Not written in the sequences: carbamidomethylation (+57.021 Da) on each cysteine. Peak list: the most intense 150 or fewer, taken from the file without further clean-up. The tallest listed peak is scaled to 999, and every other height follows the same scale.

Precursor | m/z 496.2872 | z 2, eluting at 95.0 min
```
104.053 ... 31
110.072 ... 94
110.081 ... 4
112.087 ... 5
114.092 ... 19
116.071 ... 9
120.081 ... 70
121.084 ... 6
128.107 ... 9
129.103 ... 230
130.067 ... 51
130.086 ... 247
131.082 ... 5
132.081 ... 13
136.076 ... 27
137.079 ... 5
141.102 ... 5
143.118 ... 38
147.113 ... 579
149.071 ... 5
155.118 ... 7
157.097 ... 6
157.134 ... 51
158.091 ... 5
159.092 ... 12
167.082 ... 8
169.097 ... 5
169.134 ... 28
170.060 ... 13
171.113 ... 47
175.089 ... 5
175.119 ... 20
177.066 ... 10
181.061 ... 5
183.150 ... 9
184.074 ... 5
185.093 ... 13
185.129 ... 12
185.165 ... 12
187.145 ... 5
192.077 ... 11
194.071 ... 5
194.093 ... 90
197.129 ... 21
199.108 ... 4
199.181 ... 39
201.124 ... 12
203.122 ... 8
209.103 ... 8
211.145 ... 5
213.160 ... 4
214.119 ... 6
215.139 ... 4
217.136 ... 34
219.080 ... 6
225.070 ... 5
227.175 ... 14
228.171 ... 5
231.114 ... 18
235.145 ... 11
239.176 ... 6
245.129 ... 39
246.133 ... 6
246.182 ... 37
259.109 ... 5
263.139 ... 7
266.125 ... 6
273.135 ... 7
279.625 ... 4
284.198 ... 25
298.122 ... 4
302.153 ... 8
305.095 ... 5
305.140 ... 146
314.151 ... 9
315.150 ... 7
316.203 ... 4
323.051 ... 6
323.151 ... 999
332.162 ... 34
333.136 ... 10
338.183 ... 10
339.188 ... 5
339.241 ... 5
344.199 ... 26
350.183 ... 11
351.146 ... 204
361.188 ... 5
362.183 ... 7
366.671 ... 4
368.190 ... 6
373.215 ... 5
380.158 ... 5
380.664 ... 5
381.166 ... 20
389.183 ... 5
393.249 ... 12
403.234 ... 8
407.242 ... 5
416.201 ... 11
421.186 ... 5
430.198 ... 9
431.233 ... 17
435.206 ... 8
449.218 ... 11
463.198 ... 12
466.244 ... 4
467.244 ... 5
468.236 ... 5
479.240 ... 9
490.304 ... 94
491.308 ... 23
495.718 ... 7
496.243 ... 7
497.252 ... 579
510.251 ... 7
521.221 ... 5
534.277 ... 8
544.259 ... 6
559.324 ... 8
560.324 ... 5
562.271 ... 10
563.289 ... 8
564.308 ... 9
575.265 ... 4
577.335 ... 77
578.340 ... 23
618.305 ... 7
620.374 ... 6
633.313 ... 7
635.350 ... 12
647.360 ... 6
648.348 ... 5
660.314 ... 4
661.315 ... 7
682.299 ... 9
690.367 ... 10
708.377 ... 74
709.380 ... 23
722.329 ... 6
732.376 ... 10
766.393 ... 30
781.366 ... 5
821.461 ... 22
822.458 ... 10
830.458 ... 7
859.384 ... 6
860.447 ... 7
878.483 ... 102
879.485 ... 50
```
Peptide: LGLMSPFVK - very strong, 99%
PTMs: none; Elemental formula: C47H78N10O11S; Calculated monoisotopic mass: 990.5572 Da; Mass error: +2.6 ppm; Explained intensity: 38%; Bonds covered: 8 of 8; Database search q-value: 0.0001; Protein's organism: Bombyx mori; Measured neutral mass: 990.560 Da; Order not shown by the fragments: none
What each peak is: 104.05 is immonium M; 120.08 is immonium F; 121.08 is immonium F iso1; 129.10 is y1-H2O+; 130.09 is y1-NH3+; 143.12 is a2+; 147.11 is y1+; 171.11 is b2+; 228.17 is y2-H2O+; 246.18 is y2+; 284.20 is b3+; 302.15 is int. GLM; 314.15 is int. SPF-H2O; 332.16 is int. SPF; 344.20 is int. PFV; 393.25 is y3+; 431.23 is y8-NH3++; 490.30 is y4+; 491.31 is y4+ iso1; 559.32 is y5-H2O+; 560.32 is y5-H2O+ iso1; 577.34 is y5+; 578.34 is y5+ iso1; 690.37 is y6-H2O+; 708.38 is y6+; 709.38 is y6+ iso1; 821.46 is y7+; 822.46 is y7+ iso1; 878.48 is y8+; 879.49 is y8+ iso1

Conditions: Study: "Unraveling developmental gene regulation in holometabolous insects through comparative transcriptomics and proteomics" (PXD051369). Sample species: Bombyx mori. Experimental condition: material: whole animal; time: egg, freshly laid (white); stage: egg. Cleaved with trypsin. Mass spectrometer Orbitrap Exploris 480, fragmentation HCD.